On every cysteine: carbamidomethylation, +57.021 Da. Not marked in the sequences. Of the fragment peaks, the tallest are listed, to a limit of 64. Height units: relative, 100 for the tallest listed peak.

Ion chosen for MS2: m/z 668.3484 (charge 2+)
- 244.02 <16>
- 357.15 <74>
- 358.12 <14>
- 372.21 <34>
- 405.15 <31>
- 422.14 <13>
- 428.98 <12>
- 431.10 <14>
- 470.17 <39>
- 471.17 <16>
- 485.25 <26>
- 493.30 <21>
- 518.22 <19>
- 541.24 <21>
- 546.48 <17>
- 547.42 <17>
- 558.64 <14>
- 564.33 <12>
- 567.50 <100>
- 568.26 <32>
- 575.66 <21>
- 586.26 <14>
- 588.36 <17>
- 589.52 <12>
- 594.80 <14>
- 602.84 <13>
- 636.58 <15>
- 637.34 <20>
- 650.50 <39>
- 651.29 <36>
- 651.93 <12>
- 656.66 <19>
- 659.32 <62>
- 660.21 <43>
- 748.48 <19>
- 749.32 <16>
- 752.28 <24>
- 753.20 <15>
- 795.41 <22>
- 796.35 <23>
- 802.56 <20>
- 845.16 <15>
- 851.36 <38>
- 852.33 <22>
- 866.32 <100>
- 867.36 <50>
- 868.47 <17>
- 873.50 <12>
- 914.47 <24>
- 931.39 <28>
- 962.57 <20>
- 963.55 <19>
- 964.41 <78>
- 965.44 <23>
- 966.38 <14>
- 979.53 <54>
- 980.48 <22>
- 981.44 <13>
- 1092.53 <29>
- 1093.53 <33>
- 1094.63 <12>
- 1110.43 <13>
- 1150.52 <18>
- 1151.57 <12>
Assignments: y3 (405.15); y4 (518.22); y6 (795.41); y7 (866.32); y8 (979.53); y9 (1092.53); b2 (244.02); b3 (357.15); b4 (470.17); b5 (541.24); b8 (931.39); b6-H2O (637.34); b8-NH3 (914.47); prec-H2O(2+) (659.32); b3 M+1 (358.12); b4 M+1 (471.17); y7 M+1 (867.36); y8 M+1 (980.48)
First choice: NELIANYLTER
P(correct): 99%
PTMs: none
Chemical formula: C58H94N16O20
Calculated mass: 1334.6830 Da
Mass error: -0.6 ppm
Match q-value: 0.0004
Protein match: S1 motif domain-containing protein (KP509_32G048200, A0A8T2QT36)
Location: 370-380
Taxon: Ceratopteris richardii
Precursor neutral mass: 1334.682 Da

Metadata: The biological source of the sample is Ceratopteris richardii. Conditions of this sample: run type: fraction series; material: frond extract; extract: native extract, size exclusion chromatography. Proteins were digested with trypsin. Spectra from Orbitrap Fusion. MS2 resolution: low (0.5 m/z tolerance).